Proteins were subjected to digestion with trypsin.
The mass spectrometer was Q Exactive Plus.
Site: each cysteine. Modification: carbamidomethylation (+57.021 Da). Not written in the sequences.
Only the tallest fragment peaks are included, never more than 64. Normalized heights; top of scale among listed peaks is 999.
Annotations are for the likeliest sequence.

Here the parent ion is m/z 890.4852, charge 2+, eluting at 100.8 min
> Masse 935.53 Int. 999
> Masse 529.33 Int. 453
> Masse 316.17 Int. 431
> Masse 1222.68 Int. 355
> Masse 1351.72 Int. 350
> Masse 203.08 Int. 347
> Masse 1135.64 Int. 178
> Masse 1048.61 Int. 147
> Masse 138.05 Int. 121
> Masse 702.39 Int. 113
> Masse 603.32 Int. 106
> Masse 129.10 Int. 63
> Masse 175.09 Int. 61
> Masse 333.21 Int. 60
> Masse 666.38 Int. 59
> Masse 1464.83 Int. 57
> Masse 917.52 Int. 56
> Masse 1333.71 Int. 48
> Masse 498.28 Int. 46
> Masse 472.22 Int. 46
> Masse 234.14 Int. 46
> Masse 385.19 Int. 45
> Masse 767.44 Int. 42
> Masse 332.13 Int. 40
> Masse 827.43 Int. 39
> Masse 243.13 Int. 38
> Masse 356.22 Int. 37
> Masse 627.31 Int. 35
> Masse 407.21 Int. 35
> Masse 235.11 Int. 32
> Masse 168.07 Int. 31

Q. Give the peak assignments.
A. y1-H2O at 129.10 | a2 at 175.09 | b2 at 203.08 | y2 at 234.14 | internal LE at 243.13 | b3 at 316.17 | y3 at 333.21 | internal LLE at 356.22 | internal PATH at 407.21 | y5 at 529.33 | internal PATHPV at 603.32 | b6-H2O at 627.31 | y7 at 767.44 | b8-H2O at 827.43 | y9-H2O at 917.52 | y9 at 935.53 | y10 at 1048.61 | y11 at 1135.64 | y12 at 1222.68 | y13-H2O at 1333.71 | y13 at 1351.72

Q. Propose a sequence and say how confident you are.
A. MALLESSLPATHPVVSK
Confidence: very strong, 99%